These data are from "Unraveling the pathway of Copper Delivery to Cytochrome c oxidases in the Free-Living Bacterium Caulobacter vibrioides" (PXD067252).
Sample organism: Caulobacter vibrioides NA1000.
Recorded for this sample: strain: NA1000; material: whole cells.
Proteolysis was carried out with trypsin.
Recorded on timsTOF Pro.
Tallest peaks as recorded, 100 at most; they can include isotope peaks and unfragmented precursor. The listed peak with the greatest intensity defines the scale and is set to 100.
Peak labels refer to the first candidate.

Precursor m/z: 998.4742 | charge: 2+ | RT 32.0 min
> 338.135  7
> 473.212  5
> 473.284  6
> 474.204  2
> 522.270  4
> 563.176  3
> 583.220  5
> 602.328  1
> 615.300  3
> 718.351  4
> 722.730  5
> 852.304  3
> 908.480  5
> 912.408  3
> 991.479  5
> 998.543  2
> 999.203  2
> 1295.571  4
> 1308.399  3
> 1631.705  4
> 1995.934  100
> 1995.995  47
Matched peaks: y5 = 473.284, y6 +E = 602.328, b12 = 1295.571, parent = 1995.934
Candidates:
#1 HEAYLGGSSTYEVEIAGGR: 60%